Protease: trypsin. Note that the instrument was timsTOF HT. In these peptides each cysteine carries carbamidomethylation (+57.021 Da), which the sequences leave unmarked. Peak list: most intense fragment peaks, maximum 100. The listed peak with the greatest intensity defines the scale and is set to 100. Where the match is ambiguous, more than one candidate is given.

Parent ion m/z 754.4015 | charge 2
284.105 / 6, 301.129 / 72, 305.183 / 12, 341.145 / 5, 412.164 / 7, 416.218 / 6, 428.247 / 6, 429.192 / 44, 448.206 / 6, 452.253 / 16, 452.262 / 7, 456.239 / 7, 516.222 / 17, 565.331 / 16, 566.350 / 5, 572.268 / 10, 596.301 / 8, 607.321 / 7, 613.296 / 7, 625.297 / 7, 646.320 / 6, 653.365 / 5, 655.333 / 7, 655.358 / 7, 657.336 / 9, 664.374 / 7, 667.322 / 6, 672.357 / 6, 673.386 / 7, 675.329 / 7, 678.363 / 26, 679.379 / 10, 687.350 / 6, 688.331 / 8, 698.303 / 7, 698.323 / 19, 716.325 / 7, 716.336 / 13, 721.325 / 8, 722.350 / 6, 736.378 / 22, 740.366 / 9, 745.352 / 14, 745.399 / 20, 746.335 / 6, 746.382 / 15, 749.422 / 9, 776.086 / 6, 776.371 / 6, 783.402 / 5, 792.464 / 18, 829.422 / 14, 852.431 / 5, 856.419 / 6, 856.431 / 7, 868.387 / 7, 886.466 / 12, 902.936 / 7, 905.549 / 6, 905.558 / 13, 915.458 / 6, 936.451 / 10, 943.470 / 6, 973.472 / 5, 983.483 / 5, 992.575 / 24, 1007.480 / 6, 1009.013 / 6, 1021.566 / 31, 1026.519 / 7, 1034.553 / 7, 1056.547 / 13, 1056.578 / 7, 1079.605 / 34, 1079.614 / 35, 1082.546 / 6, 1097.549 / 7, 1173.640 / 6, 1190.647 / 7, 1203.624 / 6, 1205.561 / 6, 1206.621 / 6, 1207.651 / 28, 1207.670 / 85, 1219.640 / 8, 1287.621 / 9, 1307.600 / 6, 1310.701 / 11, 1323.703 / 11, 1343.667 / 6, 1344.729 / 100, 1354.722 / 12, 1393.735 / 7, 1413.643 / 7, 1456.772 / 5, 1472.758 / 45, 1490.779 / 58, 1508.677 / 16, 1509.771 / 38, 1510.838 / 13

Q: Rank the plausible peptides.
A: YHQSSLINLFGTK - 99%

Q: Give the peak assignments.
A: 305.183 -> y3; 452.253 -> y4; 565.331 -> y5; 679.379 -> y6; 792.464 -> y7; 905.549 -> y8; 992.575 -> y9; 1079.605 -> y10; 1207.670 -> y11; 1344.729 -> y12; 301.129 -> b2; 429.192 -> b3; 516.222 -> b4; 716.336 -> b6; 829.422 -> b7; 943.470 -> b8; 1056.547 -> b9; 1203.624 -> b10; 1190.647 -> y11-17; 412.164 -> b3-17; 698.323 -> b6-18; 1343.667 -> b12-18; 745.399 -> prec-18^2; 416.218 -> int. QSSL